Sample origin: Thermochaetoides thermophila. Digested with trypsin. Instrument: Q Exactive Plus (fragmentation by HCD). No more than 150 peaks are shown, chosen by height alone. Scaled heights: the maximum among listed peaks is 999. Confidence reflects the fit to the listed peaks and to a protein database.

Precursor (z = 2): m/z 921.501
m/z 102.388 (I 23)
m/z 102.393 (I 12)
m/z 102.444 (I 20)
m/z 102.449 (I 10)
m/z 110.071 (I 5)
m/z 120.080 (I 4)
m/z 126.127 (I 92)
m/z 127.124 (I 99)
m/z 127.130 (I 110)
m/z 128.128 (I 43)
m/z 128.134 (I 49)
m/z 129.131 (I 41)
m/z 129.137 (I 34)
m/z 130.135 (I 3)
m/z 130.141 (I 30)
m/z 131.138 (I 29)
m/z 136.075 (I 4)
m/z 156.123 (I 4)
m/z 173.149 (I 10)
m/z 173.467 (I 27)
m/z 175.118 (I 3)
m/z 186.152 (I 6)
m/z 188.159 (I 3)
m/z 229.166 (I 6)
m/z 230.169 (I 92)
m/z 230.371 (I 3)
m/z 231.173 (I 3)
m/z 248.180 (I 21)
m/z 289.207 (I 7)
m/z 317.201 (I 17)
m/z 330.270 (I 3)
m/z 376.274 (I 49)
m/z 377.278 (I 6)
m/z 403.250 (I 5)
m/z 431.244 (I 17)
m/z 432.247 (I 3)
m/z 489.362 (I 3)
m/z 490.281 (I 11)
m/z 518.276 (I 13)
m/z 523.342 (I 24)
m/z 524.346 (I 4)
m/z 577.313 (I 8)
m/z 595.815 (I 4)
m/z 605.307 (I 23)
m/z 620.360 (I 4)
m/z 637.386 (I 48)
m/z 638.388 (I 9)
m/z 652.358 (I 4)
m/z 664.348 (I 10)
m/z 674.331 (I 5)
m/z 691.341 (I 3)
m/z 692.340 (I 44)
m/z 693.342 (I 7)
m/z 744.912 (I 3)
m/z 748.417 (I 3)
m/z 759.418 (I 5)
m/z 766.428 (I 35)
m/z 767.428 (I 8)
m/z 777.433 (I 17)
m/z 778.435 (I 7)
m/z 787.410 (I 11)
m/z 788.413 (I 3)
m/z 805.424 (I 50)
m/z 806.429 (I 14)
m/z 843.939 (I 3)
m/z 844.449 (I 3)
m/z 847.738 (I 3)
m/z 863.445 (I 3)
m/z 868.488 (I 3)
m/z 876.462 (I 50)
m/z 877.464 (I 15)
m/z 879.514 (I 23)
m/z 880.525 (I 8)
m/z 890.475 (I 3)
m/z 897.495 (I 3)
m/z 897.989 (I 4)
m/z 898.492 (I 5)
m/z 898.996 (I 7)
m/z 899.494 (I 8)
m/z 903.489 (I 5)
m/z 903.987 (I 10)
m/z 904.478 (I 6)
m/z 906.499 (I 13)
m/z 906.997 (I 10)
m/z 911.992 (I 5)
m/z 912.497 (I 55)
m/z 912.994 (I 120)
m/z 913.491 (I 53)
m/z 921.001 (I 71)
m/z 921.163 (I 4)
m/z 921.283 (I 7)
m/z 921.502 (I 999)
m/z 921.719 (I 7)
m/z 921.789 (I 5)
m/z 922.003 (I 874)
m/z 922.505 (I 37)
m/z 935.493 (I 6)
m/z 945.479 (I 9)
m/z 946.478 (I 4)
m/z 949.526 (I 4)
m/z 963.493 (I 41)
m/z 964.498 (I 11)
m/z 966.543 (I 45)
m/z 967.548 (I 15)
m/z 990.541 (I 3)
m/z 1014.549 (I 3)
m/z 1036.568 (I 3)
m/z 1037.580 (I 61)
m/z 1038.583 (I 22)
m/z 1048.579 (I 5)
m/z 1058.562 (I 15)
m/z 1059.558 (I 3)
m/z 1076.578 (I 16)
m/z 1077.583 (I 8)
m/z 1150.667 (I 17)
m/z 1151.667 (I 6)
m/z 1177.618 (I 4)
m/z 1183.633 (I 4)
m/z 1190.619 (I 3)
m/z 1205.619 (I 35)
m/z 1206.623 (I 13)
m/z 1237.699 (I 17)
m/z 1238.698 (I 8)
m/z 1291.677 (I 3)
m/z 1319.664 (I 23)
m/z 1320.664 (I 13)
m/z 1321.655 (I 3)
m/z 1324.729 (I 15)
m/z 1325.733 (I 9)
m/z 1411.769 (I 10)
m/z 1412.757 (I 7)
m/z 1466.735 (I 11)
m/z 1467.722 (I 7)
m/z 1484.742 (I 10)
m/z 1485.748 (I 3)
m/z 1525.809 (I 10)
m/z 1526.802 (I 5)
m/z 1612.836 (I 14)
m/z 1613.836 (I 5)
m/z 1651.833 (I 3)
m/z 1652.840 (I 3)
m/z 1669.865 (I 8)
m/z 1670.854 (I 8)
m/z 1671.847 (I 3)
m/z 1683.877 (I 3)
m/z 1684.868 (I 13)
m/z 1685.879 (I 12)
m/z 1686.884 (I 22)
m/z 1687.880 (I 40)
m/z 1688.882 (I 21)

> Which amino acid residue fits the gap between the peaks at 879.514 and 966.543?
The peaks are 87.029 apart, matching serine (S) with residue mass 87.032.

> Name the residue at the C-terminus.
Lysine [K].

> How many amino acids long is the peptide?
Length: 13 residues.

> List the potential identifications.
  (tmt)-SNSSSIASLENFK(tmt) (0.99)

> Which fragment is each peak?
y1 376.27 | y2 523.34 | y3 637.39 | y4 766.43 | y5 879.51 | y6 966.54 | y7 1037.58 | y8 1150.67 | y9 1237.70 | y10 1324.73 | y11 1411.77 | y12 1525.81 | b1 317.20 | b2 431.24 | b3 518.28 | b4 605.31 | b5 692.34 | b6 805.42 | b7 876.46 | b8 963.49 | b9 1076.58 | b10 1205.62 | b11 1319.66 | b12 1466.74 | y3-NH3 620.36 | y4-H2O 748.42 | y6-NH3 949.53 | b5-H2O 674.33 | b6-H2O 787.41 | b8-H2O 945.48 | b9-H2O 1058.56 | a1 289.21 | a2 403.25 | a3 490.28 | a4 577.31 | a5 664.35 | a6 777.43 | a8 935.49 | a9 1048.58 | a10 1177.62 | precursor-H2O^2 912.50 | precursor-NH3^2 912.99 | precursor^2 921.50 | imm. F 120.08 | intact tag 230.17 | reporter 126.13 | reporter 127.12 | reporter 127.13 | reporter 128.13 | reporter 128.13 | reporter 129.13 | reporter 129.14 | reporter 130.14 | reporter 130.14 | reporter 131.14 | intact tag isotope 231.17 | y1 isotope 377.28 | b2 isotope 432.25 | y2 isotope 524.35 | y3 isotope 638.39 | b5 isotope 693.34 | y4 isotope 767.43 | a6 isotope 778.44 | b6-H2O isotope 788.41 | b6 isotope 806.43 | b7 isotope 877.46 | y5 isotope 880.53 | precursor-NH3^2 isotope 913.49 | precursor^2 isotope 922.00 | precursor^2 2nd isotope 922.51 | b8-H2O isotope 946.48 | b8 isotope 964.50 | y6 isotope 967.55 | y7 isotope 1038.58 | b9-H2O isotope 1059.56 | b9 isotope 1077.58 | y8 isotope 1151.67 | b10 isotope 1206.62 | y9 isotope 1238.70 | b11 isotope 1320.66 | y10 isotope 1325.73 | y12 isotope 1526.80

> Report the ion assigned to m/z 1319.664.
At m/z 1319.664 the ion is b11, which denotes the first 11 residues (SNSSSIASLEN), charge 1+.